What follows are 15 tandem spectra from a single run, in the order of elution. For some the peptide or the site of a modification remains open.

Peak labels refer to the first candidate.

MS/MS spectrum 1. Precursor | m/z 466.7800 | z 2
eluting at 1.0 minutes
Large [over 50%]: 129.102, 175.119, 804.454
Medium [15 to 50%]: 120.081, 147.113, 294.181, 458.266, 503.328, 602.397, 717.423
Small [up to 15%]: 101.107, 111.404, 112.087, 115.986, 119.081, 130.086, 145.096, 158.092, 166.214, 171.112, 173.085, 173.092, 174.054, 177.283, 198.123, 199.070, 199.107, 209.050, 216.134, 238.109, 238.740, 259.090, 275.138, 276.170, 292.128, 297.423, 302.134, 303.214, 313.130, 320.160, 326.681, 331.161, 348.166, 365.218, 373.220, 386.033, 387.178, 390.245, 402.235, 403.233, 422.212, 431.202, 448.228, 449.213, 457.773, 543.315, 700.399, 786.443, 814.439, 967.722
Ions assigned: 175.119 (y1), 303.214 (y2), 390.245 (y3), 503.328 (y4), 602.397 (y5), 717.423 (y6), 804.454 (y7), 216.134 (b2), 331.161 (b3), 543.315 (b5), 158.092 (y1-NH3), 373.220 (y3-NH3), 700.399 (y6-NH3), 786.443 (y7-H2O), 198.123 (b2-H2O), 199.107 (b2-NH3), 101.107 (a1), 457.773 (precursor-H2O 2+), 458.266 (precursor-NH3 2+), 302.134 (SDV internal), 112.087 (R-NH3 immonium)
Best match: KSDVISKR (confident, 99%)
Calculated monoisotopic mass: 931.5451 Da; Neutral mass: 931.545 Da

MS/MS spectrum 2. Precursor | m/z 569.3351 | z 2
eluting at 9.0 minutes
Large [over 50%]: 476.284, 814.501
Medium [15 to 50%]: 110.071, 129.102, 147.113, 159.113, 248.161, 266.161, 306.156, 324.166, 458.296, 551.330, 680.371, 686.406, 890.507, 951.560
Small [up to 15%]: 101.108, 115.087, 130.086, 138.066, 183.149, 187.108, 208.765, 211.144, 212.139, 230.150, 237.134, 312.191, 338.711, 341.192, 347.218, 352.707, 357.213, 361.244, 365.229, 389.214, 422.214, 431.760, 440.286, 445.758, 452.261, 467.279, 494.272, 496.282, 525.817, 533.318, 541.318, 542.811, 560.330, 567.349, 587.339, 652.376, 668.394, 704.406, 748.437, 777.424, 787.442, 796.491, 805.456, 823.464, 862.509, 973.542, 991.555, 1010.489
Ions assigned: 147.113 (y1), 248.161 (y2), 361.244 (y3), 458.296 (y4), 587.339 (y5), 686.406 (y6), 814.501 (y7), 951.560 (y8), 476.284 (y8 2+), 525.817 (y9 2+), 187.108 (b2), 324.166 (b3), 452.261 (b4), 551.330 (b5), 680.371 (b6), 777.424 (b7), 389.214 (b7 2+), 890.507 (b8), 445.758 (b8 2+), 991.555 (b9), 496.282 (b9 2+), 129.102 (y1-H2O), 130.086 (y1-NH3), 230.150 (y2-H2O), 440.286 (y4-H2O), 668.394 (y6-H2O), 796.491 (y7-H2O), 467.279 (y8-H2O 2+), 306.156 (b3-H2O), 533.318 (b5-H2O), 973.542 (b9-H2O), 159.113 (a2), 652.376 (a6), 862.509 (a8), 560.330 (precursor-H2O 2+), 183.149 (PI-CO internal), 211.144 (PI internal), 237.134 (VH internal), 266.161 (HK internal), 312.191 (PIT internal), 357.213 (KVE internal), 365.229 (VHK internal), 494.272 (HKVE internal), 101.108 (K immonium), 110.071 (H immonium)
Best match: SVHKVEPITK (confident, 99%)
Calculated monoisotopic mass: 1136.6554 Da; Neutral mass: 1136.656 Da

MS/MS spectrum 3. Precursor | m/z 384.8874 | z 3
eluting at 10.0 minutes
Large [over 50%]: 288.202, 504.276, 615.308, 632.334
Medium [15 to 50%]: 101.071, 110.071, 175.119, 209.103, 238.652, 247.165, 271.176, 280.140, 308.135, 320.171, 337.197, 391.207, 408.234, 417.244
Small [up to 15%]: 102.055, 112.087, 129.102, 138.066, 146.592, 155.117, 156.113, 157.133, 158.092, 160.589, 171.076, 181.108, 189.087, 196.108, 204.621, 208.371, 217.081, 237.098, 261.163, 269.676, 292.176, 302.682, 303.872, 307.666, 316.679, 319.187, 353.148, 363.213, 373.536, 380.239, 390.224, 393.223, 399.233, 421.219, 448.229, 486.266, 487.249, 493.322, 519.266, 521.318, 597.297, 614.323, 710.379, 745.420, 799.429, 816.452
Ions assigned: 175.119 (y1), 288.202 (y2), 417.244 (y3), 504.276 (y4), 632.334 (y5), 745.420 (y6), 816.452 (y7), 337.197 (b3), 408.234 (b4), 204.621 (b4 2+), 521.318 (b5), 261.163 (b5 2+), 158.092 (y1-NH3), 271.176 (y2-NH3), 399.233 (y3-H2O), 486.266 (y4-H2O), 487.249 (y4-NH3), 614.323 (y5-H2O), 615.308 (y5-NH3), 307.666 (y5-H2O 2+), 799.429 (y7-NH3), 319.187 (b3-H2O), 320.171 (b3-NH3), 160.589 (b3-NH3 2+), 390.224 (b4-H2O), 391.207 (b4-NH3), 196.108 (b4-NH3 2+), 316.679 (b6-NH3 2+), 380.239 (a4), 493.322 (a5), 181.108 (AH-CO internal), 189.087 (SE-CO internal), 209.103 (AH internal), 217.081 (SE internal), 280.140 (AHA internal), 393.223 (AHAL internal), 101.071 (Q immonium), 102.055 (E immonium), 110.071 (H immonium), 112.087 (R-NH3 immonium)
Best match: KAHALQSELR (confident, 99%)
Calculated monoisotopic mass: 1151.6411 Da; Neutral mass: 1151.640 Da

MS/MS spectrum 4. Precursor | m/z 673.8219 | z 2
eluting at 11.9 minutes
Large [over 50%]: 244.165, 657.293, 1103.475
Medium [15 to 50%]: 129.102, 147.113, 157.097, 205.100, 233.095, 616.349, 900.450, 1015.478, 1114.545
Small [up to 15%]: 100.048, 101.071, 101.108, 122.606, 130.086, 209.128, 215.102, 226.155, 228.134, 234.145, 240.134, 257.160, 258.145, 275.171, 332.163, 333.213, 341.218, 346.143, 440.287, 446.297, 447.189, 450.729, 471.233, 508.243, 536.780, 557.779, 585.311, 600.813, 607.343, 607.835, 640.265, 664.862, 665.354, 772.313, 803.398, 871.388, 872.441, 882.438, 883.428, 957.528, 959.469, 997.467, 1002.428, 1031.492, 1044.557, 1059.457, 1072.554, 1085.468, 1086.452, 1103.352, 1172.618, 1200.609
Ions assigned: 147.113 (y1), 244.165 (y2), 803.398 (y7), 900.450 (y8), 450.729 (y8 2+), 1015.478 (y9), 508.243 (y9 2+), 1114.545 (y10), 557.779 (y10 2+), 233.095 (b2), 332.163 (b3), 447.189 (b4), 1103.475 (b10), 129.102 (y1-H2O), 130.086 (y1-NH3), 226.155 (y2-H2O), 882.438 (y8-H2O), 883.428 (y8-NH3), 997.467 (y9-H2O), 1085.468 (b10-H2O), 1086.452 (b10-NH3), 205.100 (a2), 215.102 (VD internal), 346.143 (MVD internal), 657.293 (PNSRSD internal), 101.108 (K immonium)
Best match: TMVDPNSRSDPK (confident, 99%)
Calculated monoisotopic mass: 1345.6296 Da; Neutral mass: 1345.629 Da

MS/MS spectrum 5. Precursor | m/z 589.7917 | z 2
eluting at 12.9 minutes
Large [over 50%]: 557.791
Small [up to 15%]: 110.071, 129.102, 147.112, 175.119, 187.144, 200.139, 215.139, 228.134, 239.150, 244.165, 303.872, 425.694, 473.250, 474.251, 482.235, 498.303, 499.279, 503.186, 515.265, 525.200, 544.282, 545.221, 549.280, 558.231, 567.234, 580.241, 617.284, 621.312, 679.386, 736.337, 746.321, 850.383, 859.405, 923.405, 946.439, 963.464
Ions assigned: 175.119 (y1), 923.405 (y8), 498.303 (b4), 617.284 (y6-CH4SO), 746.321 (y7-CH4SO), 859.405 (y8-CH4SO), 239.150 (b2-NH3), 679.386 (b7-H2O), 557.791 (precursor-CH4SO 2+)
Best match: VRIEAAGC(cam)M(ox)R (fairly confident, 90%)
Calculated monoisotopic mass: 1177.5696 Da; Neutral mass: 1177.569 Da

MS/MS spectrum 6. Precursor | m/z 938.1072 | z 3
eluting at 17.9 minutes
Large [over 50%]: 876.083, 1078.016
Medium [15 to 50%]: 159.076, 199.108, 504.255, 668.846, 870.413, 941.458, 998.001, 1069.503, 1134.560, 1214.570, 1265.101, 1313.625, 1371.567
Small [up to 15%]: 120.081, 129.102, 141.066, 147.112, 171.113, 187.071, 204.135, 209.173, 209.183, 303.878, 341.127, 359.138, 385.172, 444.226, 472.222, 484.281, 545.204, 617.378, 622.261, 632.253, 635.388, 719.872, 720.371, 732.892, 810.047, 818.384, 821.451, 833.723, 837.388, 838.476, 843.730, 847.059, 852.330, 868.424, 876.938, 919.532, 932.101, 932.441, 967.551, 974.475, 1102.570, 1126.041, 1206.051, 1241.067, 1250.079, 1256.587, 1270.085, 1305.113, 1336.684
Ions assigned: 147.112 (y1), 204.135 (y2), 622.261 (y6), 818.384 (y8), 974.475 (y9), 1102.570 (y10), 1336.684 (y12), 668.846 (y12 2+), 732.892 (y13 2+), 876.938 (y15 2+), 941.458 (y16 2+), 998.001 (y17 2+), 1078.016 (y18 2+), 1134.560 (y19 2+), 1214.570 (y20 2+), 1265.101 (y21 2+), 843.730 (y21 3+), 1313.625 (y22 2+), 876.083 (y22 3+), 187.071 (b2), 385.172 (b4), 545.204 (b5), 129.102 (y1-H2O), 444.226 (y5-H2O), 868.424 (y15-NH3 2+), 1069.503 (y18-NH3 2+), 1126.041 (y19-NH3 2+), 1206.051 (y20-NH3 2+), 1256.587 (y21-NH3 2+), 159.076 (a2), 932.101 (precursor-H2O 3+), 932.441 (precursor-NH3 3+), 171.113 (PT-CO internal), 199.108 (PT internal), 341.127 (PTC(cam)-H2O internal), 359.138 (PTC(cam) internal), 472.222 (PTC(cam)L internal), 632.253 (PTC(cam)LC(cam) internal)
Best match: GEPTC(cam)LC(cam)IEQC(cam)KPHKRPVC(cam)GSNGK (confident, 99%)
Calculated monoisotopic mass: 2811.3037 Da; Neutral mass: 2811.300 Da

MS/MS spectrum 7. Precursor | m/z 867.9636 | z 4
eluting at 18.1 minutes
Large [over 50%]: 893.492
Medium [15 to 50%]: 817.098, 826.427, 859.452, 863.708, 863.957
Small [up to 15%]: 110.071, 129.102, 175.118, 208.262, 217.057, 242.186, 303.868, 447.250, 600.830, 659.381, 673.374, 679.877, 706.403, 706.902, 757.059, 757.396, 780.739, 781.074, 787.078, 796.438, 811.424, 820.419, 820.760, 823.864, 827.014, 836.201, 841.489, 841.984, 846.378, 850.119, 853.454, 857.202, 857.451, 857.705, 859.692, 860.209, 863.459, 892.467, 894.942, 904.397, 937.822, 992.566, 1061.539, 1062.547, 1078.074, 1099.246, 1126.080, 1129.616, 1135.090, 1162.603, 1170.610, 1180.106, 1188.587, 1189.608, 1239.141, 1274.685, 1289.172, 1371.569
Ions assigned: 175.118 (y1), 659.381 (y6), 796.438 (y7), 893.492 (y8), 447.250 (y8 2+), 992.566 (y9), 600.830 (y11 2+), 892.467 (y26 3+), 1129.616 (b9), 841.489 (b14 2+), 1135.090 (b21 2+), 757.059 (b21 3+), 1170.610 (b22 2+), 780.739 (b22 3+), 1239.141 (b23 2+), 826.427 (b23 3+), 859.452 (b24 3+), 1126.080 (b21-H2O 2+), 863.459 (precursor-H2O 4+), 863.708 (precursor-NH3 4+), 110.071 (H immonium), 757.396 (b21 3+ isotope), 863.957 (precursor-NH3 4+ isotope)
Best match: ERRPVRPHTVEKPVPSSSGGDAHVPHGSQVIR (fairly confident, 90%)
Calculated monoisotopic mass: 3467.8247 Da; Neutral mass: 3467.825 Da

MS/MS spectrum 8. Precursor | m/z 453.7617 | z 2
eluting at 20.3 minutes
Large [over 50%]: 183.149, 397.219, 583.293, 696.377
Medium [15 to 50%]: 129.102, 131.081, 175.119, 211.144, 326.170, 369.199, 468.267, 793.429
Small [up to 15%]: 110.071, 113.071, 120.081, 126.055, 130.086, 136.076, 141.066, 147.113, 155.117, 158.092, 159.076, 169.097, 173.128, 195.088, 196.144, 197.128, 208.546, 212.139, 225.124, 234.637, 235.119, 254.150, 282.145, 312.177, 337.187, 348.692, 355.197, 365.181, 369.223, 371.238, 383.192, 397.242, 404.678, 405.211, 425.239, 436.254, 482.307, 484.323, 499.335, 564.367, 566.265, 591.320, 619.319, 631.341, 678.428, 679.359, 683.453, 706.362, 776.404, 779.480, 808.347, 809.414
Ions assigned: 175.119 (y1), 312.177 (y2), 369.199 (y3), 468.267 (y4), 234.637 (y4 2+), 583.293 (y5), 696.377 (y6), 348.692 (y6 2+), 793.429 (y7), 397.219 (y7 2+), 211.144 (b2), 158.092 (y1-NH3), 566.265 (y5-NH3), 776.404 (y7-NH3), 183.149 (a2), 195.088 (GH internal), 326.170 (PLD internal), 425.239 (PLDV internal), 619.319 (PLDVGH internal), 110.071 (H immonium)
Best match: IPLDVGHR (confident, 99%)
Calculated monoisotopic mass: 905.5083 Da; Neutral mass: 905.509 Da

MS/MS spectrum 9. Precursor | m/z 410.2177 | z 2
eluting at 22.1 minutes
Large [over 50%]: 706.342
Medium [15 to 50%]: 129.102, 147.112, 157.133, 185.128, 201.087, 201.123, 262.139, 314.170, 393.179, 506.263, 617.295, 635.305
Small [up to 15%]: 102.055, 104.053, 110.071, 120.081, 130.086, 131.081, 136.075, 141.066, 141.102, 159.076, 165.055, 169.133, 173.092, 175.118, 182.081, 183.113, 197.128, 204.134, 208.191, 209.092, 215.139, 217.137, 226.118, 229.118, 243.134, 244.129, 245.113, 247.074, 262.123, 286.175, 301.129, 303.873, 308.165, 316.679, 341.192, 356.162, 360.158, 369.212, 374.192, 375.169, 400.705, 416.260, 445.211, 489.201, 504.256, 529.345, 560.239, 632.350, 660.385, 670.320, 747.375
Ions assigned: 147.112 (y1), 262.139 (y2), 393.179 (y3), 506.263 (y4), 635.305 (y5), 706.342 (y6), 185.128 (b2), 314.170 (b3), 129.102 (y1-H2O), 130.086 (y1-NH3), 244.129 (y2-H2O), 245.113 (y2-NH3), 375.169 (y3-H2O), 617.295 (y5-H2O), 157.133 (a2), 286.175 (a3), 173.092 (AE-CO internal), 201.087 (AE internal), 215.139 (EL-CO internal), 243.134 (EL internal), 247.074 (MD internal), 360.158 (LMD internal), 445.211 (AELM internal), 489.201 (ELMD internal), 102.055 (E immonium), 104.053 (M immonium)
Best match: IAELMDK (confident, 99%)
Calculated monoisotopic mass: 818.4208 Da; Neutral mass: 818.421 Da

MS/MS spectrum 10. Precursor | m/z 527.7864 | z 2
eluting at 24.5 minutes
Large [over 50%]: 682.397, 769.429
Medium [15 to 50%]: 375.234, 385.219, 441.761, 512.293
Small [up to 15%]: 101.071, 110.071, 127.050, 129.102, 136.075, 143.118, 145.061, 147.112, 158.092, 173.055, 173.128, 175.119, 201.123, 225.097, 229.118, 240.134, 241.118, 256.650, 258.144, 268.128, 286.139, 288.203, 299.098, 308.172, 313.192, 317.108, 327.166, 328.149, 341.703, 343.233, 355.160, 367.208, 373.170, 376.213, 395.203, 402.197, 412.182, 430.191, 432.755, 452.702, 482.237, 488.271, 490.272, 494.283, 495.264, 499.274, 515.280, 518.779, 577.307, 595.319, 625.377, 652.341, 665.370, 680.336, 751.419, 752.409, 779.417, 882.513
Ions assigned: 175.119 (y1), 288.203 (y2), 375.234 (y3), 512.293 (y4), 625.377 (y5), 313.192 (y5 2+), 682.397 (y6), 341.703 (y6 2+), 769.429 (y7), 385.219 (y7 2+), 882.513 (y8), 441.761 (y8 2+), 499.274 (y9 2+), 173.055 (b2), 286.139 (b3), 373.170 (b4), 430.191 (b5), 680.336 (b7), 158.092 (y1-NH3), 494.283 (y4-H2O), 495.264 (y4-NH3), 665.370 (y6-NH3), 751.419 (y7-H2O), 752.409 (y7-NH3), 376.213 (y7-H2O 2+), 432.755 (y8-H2O 2+), 490.272 (y9-H2O 2+), 268.128 (b3-H2O), 355.160 (b4-H2O), 412.182 (b5-H2O), 145.061 (a2), 258.144 (a3), 402.197 (a5), 652.341 (a7), 518.779 (precursor-H2O 2+), 173.128 (LS-CO internal), 201.123 (LS internal), 225.097 (HS internal), 229.118 (DL internal), 308.172 (GLH internal), 395.203 (SGLH internal), 110.071 (H immonium)
Best match: GDLSGLHSLR (confident, 99%)
Calculated monoisotopic mass: 1053.5567 Da; Neutral mass: 1053.558 Da

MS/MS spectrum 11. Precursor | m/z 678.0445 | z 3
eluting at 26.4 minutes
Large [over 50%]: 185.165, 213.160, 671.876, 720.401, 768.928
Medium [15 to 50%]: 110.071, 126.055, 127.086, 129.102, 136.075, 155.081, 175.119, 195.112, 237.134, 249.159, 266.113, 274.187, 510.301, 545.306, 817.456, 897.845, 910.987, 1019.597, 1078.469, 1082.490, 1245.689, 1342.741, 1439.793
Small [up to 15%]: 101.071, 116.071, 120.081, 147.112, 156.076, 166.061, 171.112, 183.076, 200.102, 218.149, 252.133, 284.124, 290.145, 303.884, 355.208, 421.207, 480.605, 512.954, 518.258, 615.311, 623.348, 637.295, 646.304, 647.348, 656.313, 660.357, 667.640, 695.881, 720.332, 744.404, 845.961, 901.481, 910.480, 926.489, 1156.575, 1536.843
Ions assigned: 147.112 (y1), 218.149 (y2), 355.208 (y3), 1019.597 (y10), 510.301 (y10 2+), 1245.689 (y12), 623.348 (y12 2+), 1342.741 (y13), 671.876 (y13 2+), 1439.793 (y14), 720.401 (y14 2+), 1536.843 (y15), 768.928 (y15 2+), 817.456 (y16 2+), 845.961 (y17 2+), 910.480 (y18 2+), 213.160 (b2), 129.102 (y1-H2O), 901.481 (y18-H2O 2+), 185.165 (a2), 127.086 (GP-CO internal), 155.081 (GP internal), 171.112 (AV internal), 195.112 (PP internal), 252.133 (GPP internal), 266.113 (EGP-H2O internal), 284.124 (EGP internal), 421.207 (PPPE internal), 518.258 (PPPPE internal), 615.311 (PPPPPE internal), 110.071 (H immonium), 910.987 (y18 2+ isotope)
Best match: LVEGPPPPPEPPKTAVAHAK (confident, 99%)
Calculated monoisotopic mass: 2031.1153 Da; Neutral mass: 2031.112 Da

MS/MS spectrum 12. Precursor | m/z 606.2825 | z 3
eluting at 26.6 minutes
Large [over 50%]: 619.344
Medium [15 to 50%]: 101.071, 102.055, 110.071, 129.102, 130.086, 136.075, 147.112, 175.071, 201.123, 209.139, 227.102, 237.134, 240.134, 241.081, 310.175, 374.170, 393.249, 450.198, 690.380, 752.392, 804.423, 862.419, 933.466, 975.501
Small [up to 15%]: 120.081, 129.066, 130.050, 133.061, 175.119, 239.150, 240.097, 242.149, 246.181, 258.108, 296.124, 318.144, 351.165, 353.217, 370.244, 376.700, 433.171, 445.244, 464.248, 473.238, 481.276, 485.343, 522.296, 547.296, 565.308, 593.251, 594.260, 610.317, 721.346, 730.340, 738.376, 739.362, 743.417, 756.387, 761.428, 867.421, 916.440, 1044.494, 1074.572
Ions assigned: 147.112 (y1), 752.392 (y6), 376.700 (y6 2+), 129.102 (y1-H2O), 130.086 (y1-NH3), 175.071 (a2), 102.055 (E immonium), 110.071 (H immonium), 136.075 (Y immonium)
Best match: DSDYLKNDNPEEHLK (tentative, 60%)
Neutral mass: 1815.826 Da

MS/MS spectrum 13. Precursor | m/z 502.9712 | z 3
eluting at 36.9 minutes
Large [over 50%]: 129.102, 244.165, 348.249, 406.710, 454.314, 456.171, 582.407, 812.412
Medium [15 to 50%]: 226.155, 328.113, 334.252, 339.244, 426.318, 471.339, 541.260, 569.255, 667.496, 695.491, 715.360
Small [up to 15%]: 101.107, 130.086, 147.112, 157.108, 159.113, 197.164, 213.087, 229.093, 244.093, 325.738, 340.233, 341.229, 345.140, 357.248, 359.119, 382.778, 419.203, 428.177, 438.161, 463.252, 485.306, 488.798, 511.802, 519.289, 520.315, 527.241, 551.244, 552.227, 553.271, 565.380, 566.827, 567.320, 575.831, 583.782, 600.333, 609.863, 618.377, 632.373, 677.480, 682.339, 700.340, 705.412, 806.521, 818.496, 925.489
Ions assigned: 147.112 (y1), 244.165 (y2), 357.248 (y3), 485.306 (y4), 600.333 (y5), 715.360 (y6), 812.412 (y7), 406.710 (y7 2+), 925.489 (y8), 463.252 (y8 2+), 341.229 (b3), 454.314 (b4), 582.407 (b5), 695.491 (b6), 348.249 (b6 2+), 511.802 (b9 2+), 575.831 (b10 2+), 632.373 (b11 2+), 129.102 (y1-H2O), 130.086 (y1-NH3), 226.155 (y2-H2O), 565.380 (b5-NH3), 677.480 (b6-H2O), 339.244 (b6-H2O 2+), 566.827 (b10-H2O 2+), 567.320 (b10-NH3 2+), 426.318 (a4), 667.496 (a6), 213.087 (PD internal), 244.093 (DQ internal), 328.113 (PDD internal), 359.119 (DDQ internal), 456.171 (PDDQ internal), 569.255 (PDDQI internal), 101.107 (K immonium)
Best match: RLAIKLPDDQIPK (confident, 99%)
Calculated monoisotopic mass: 1505.8930 Da; Neutral mass: 1505.892 Da

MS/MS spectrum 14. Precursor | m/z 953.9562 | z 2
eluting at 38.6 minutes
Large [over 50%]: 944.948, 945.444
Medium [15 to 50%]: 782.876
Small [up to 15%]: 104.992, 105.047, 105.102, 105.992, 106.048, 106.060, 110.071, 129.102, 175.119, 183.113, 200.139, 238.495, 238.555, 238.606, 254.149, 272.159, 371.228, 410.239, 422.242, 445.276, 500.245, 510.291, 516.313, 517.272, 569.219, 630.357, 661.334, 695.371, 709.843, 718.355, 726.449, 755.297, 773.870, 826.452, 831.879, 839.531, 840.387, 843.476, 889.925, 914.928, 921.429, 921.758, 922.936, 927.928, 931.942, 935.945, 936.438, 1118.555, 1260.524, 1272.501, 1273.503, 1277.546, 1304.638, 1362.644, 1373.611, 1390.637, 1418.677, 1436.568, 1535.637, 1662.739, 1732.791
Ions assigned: 175.119 (y1), 517.272 (y5), 630.357 (y6), 843.476 (y8), 422.242 (y8 2+), 661.334 (y11 2+), 718.355 (y12 2+), 782.876 (y13 2+), 840.387 (y14 2+), 889.925 (y15 2+), 1277.546 (b10), 1390.637 (b11), 1732.791 (b15), 500.245 (y5-NH3), 826.452 (y8-NH3), 1118.555 (y10-NH3), 1304.638 (y11-NH3), 1418.677 (y12-NH3), 709.843 (y12-NH3 2+), 773.870 (y13-H2O 2+), 1662.739 (y14-NH3), 831.879 (y14-NH3 2+), 569.219 (b5-NH3), 755.297 (b6-NH3), 1260.524 (b10-NH3), 1373.611 (b11-NH3), 200.139 (a2), 1362.644 (a11), 944.948 (precursor-H2O 2+), 945.444 (precursor-NH3 2+)
Best match: QVDENWYEGRIPGTSR (confident, 99%)
Calculated monoisotopic mass: 1905.8969 Da; Neutral mass: 1905.898 Da

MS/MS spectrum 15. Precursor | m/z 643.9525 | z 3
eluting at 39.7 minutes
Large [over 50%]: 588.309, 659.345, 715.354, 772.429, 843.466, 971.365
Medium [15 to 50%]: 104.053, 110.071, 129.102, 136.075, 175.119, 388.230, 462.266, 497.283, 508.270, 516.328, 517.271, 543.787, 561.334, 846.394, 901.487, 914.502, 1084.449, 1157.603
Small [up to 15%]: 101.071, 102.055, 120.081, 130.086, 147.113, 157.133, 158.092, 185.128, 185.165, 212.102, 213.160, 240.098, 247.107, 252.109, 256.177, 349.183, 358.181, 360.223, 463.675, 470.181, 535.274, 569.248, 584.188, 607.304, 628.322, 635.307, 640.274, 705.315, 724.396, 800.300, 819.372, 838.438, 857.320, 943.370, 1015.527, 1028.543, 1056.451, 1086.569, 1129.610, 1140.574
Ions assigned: 147.113 (y1), 360.223 (y3), 497.283 (y4), 628.322 (y5), 715.354 (y6), 358.181 (y6 2+), 846.394 (y7), 640.274 (b5), 800.300 (b6), 857.320 (b7), 971.365 (b8), 1084.449 (b9), 129.102 (y1-H2O), 130.086 (y1-NH3), 705.315 (y12-H2O 2+), 819.372 (y14-H2O 2+), 247.107 (a2), 943.370 (a8), 1056.451 (a9), 470.181 (SMHN internal), 101.071 (Q immonium), 104.053 (M immonium), 110.071 (H immonium), 136.075 (Y immonium)
Best match: (pyro)-QYLDHC(cam)GNLMSMHNVK (confident, 99%)
Calculated monoisotopic mass: 1928.8332 Da; Neutral mass: 1928.836 Da

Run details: The sample originates from Homo sapiens. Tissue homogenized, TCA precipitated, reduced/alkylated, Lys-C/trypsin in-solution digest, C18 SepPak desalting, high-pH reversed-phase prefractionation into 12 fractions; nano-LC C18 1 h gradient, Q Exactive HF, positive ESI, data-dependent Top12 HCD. The sample: material: right atrium biopsy; clinical group: mitral valve regurgitation; fraction: 11. The proteins were cleaved with trypsin. Spectra were acquired by HCD fragmentation.